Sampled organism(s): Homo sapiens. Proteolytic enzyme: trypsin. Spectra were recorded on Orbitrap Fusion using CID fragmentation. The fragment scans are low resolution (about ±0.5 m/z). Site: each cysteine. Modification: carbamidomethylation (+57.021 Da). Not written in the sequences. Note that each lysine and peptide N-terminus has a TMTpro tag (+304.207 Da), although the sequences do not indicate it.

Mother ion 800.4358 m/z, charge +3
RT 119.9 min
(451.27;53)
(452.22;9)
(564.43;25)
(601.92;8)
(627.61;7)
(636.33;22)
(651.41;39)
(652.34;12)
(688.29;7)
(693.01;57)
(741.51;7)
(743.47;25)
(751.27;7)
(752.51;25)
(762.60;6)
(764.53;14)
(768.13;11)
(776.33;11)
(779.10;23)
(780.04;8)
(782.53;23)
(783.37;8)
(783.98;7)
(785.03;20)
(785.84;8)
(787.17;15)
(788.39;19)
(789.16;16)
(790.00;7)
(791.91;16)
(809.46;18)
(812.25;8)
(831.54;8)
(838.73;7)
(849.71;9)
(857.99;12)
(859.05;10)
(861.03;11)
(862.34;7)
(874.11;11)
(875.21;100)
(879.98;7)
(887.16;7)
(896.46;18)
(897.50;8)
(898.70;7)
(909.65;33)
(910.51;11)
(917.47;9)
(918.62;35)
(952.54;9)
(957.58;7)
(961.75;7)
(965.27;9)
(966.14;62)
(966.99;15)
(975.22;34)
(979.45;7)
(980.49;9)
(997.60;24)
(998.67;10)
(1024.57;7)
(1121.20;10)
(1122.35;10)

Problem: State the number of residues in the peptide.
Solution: The peptide is 16 residues long.

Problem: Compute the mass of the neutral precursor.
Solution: 2398.286 Da, the result of (m/z minus 1.00728) times 3.

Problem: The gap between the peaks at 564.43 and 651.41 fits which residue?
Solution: Spacing 86.98 -> serine (S), residue mass 87.03.

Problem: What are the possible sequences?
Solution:
- HLDLASCTSITNMSLK	99%

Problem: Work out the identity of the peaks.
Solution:
451.27  y1
452.22  y1 isotope
564.43  y2
601.92  b8²⁺
636.33  b9-H2O²⁺
651.41  y3
693.01  b10-H2O²⁺
743.47  b11-H2O²⁺
752.51  b11²⁺
764.53  y11-H2O²⁺ or y4-H2O
782.53  y4
875.21  b13²⁺
896.46  y5
897.50  y5 isotope
909.65  b14-H2O²⁺
918.62  b14²⁺
966.14  b15-H2O²⁺
975.22  b15²⁺
980.49  y6-NH3
997.60  y6
998.67  y6 isotope

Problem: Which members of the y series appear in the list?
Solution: y1, y2, y3, y4, y5 and y6.

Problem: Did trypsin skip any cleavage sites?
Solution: Count: 0.